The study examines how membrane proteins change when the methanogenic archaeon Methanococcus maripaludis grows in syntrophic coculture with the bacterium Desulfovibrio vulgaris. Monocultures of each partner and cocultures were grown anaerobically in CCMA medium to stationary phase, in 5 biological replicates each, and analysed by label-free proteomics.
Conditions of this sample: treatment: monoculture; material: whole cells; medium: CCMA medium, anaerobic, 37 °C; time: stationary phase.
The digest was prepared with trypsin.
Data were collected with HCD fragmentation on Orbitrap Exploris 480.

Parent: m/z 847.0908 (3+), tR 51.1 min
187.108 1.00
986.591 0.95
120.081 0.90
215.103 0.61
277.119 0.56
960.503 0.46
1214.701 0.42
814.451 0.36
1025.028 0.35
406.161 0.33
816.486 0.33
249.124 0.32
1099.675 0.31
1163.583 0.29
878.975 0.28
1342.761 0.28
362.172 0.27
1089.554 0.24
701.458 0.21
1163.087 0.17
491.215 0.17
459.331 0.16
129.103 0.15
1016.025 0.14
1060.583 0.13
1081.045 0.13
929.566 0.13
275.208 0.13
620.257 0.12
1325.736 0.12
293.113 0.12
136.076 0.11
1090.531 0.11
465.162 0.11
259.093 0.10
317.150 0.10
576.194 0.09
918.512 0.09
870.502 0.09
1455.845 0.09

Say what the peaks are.
y2 = 275.208, y4 = 459.331, y6 = 701.458, y7 = 816.486, y8 = 929.566, y9 = 986.591, y10 = 1099.675, y11 = 1214.701, y12 = 1342.761, y13 = 1455.845, y15^2+ = 814.451, y16^2+ = 878.975, y17^2+ = 960.503, y18^2+ = 1025.028, y19^2+ = 1089.554, y20^2+ = 1163.087, b2 = 215.103, b3 = 362.172, b4 = 491.215, b5 = 620.257, y1-H2O = 129.103, y12-NH3 = 1325.736, y18-H2O^2+ = 1016.025, a2 = 187.108, int. FE-CO = 249.124, int. EE = 259.093, int. FE = 277.119, int. EY = 293.113, int. FEE = 406.161, int. YEGD = 465.162, Imm-F = 120.081, Imm-Y = 136.076, y20^2+ M+1 = 1163.583

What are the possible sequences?
DVFEEYEGDIQDIGIDLEALKK
Posterior probability: 0.99
Could also be: none in contention

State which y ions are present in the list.
y2, y4, y6, y7, y8, y9, y10, y11, y12, y13, y15, y16, y17, y18, y19 and y20.